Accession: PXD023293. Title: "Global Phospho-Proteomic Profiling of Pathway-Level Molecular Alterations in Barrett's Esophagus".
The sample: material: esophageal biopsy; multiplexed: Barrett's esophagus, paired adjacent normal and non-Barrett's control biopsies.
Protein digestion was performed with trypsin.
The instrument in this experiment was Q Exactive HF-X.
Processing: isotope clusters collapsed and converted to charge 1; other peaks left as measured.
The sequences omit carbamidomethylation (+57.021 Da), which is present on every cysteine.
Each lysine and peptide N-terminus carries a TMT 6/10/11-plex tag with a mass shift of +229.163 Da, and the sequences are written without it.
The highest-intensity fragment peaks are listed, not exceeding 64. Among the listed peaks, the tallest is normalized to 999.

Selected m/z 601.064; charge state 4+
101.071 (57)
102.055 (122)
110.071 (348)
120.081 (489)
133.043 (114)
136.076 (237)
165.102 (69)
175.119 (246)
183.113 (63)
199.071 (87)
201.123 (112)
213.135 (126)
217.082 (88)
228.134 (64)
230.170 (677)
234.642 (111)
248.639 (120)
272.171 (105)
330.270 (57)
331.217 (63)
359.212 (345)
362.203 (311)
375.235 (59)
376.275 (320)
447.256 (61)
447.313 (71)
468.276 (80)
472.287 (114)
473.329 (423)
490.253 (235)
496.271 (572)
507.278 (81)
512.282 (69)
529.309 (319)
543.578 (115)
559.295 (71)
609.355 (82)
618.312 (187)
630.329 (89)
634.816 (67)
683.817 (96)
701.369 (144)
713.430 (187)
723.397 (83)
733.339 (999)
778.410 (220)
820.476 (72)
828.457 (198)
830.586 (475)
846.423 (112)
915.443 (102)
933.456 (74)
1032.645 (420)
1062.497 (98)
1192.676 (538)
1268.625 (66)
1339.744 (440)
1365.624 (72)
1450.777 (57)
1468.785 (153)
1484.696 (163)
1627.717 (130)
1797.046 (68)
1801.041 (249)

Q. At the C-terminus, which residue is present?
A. The residue is lysine (K).

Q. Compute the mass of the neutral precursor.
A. 2400.227 Da, found by subtracting 1.00728 from the m/z and multiplying the difference by 4.

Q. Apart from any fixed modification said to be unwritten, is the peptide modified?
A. The answer is no.

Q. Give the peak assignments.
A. y1 +K 376.28, y2 +P 473.33, y3 +K 830.59, y5 +SD 1032.65, y6 +C 1192.68, y7 +F 1339.74, y7^3+ 447.26, y8 +E 1468.79, y9^2+ +S 778.41, b1 +E 359.21, b2 +M 490.25, b3 +Q 618.31, b4 +D 733.34, b5 +L 846.42, b6 +S 933.46, b7 +E 1062.50, y8-H2O 1450.78, b6-H2O 915.44, a1 331.22, internal LS-H2O 183.11, internal SE-H2O 199.07, internal LS 201.12, internal SE 217.08, Imm-Q 101.07, Imm-E 102.06, Imm-F 120.08, Imm-C(cam) 133.04, whole tag 230.17

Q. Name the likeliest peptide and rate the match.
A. EMQDLSEFCSDKPK
How sure: 0.99

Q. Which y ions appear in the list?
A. y1, y2, y3, y5, y6, y7, y8 and y9.

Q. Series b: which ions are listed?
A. b1, b2, b3, b4, b5, b6 and b7.

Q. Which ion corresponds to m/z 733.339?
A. Peak m/z 733.339 -> b4: the first 4 residues (EMQD), charge 1+.

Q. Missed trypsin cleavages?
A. Missed cleavages: none.